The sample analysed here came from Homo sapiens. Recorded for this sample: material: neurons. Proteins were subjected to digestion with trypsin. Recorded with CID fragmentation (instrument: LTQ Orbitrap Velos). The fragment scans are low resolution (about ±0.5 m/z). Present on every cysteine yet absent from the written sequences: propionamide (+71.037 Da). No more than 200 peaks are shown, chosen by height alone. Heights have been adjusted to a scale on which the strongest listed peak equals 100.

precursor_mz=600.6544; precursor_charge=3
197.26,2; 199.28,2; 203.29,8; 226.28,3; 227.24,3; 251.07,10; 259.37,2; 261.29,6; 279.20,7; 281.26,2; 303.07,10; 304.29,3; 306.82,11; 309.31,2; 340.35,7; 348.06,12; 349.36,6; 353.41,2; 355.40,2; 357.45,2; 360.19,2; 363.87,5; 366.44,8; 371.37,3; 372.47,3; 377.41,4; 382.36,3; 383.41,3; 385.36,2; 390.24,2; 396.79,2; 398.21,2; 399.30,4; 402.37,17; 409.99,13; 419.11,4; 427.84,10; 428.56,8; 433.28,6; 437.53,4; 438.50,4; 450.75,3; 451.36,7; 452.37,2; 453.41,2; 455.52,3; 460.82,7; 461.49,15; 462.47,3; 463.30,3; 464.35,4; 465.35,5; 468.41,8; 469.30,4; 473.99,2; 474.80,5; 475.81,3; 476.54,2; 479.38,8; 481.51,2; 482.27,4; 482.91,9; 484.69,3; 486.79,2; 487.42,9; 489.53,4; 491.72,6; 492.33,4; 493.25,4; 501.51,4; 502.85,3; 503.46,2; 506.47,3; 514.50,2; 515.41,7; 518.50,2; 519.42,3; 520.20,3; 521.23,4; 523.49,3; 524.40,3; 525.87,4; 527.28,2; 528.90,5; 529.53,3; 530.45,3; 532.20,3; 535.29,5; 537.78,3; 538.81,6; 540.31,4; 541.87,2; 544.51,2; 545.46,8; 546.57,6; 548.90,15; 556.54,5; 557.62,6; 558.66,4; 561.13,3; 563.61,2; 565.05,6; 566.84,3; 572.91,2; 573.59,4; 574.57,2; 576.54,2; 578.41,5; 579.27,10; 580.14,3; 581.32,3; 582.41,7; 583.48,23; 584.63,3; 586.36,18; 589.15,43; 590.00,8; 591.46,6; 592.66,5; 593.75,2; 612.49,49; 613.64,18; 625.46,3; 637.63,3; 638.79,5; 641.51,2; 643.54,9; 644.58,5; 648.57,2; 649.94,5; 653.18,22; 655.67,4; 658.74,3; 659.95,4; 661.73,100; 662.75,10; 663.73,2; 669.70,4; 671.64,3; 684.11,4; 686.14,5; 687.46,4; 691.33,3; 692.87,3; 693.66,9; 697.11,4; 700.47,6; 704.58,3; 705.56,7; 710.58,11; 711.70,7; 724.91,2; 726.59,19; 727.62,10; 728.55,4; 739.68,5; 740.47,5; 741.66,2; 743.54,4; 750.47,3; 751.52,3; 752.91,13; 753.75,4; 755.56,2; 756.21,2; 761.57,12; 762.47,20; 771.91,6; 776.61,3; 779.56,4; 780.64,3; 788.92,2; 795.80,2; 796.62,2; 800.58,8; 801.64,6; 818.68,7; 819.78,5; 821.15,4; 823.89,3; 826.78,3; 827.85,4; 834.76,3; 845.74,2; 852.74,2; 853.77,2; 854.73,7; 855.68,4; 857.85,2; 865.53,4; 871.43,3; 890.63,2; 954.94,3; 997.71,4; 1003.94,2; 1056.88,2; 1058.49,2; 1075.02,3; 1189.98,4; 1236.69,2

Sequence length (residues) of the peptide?
The peptide is 15 residues long.

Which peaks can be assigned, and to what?
y2+ +QR 303.07
y3+ +V 402.37
y4+ +L 515.41
y5+ +P 612.49
y5++ 306.82
y6+ +N 726.59
y7++ +Q 427.84
y11++ 661.73
y13++ +SL 761.57
b2+ +FM 279.20
b4+ +SL 479.38
b7++ +PEL 409.99
b11++ 643.54
a2+ 251.07
y5+ iso1 613.64
y6+ iso1 727.62

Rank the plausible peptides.
FMSLPELQQNPLVQR 99%

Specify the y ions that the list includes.
y2, y3, y4, y5, y6, y7, y11 and y13.

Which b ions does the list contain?
b2, b4, b7 and b11.

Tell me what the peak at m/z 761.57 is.
m/z 761.57 is identified as y13++, representing the last 13 residues (SLPELQQNPLVQR), charge 2+.